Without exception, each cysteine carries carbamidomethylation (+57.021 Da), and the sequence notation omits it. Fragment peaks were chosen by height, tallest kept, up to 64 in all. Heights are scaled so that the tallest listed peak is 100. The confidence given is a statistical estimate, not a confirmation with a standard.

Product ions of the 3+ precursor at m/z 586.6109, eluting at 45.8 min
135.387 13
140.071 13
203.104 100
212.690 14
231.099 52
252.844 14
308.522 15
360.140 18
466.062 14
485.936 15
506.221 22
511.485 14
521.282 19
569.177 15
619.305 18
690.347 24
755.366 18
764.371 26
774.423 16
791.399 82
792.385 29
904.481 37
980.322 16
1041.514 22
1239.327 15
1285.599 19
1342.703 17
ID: TEEIDEHLTAISERD 0.99
Modifications: none
Formula: C72H116N20O31
Calculated mass: 1756.8115 Da
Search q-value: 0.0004
Neutral mass: 1756.811 Da
Marked peaks:
506.221	y4
619.305	y5 +I
690.347	y6 +A
791.399	y7 +T
904.481	y8 +L
1041.514	y9 +H
1285.599	y11 +DE
764.371	y13++ +EI
231.099	b2 +TE
360.140	b3 +E
755.366	y13-H2O++
203.104	a2

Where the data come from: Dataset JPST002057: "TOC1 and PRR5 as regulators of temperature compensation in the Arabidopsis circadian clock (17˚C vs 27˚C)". Sample organism: Arabidopsis thaliana. The peptides result from digestion with trypsin. Mass spectrometer: Orbitrap Exploris 480. Fragmentation method: HCD.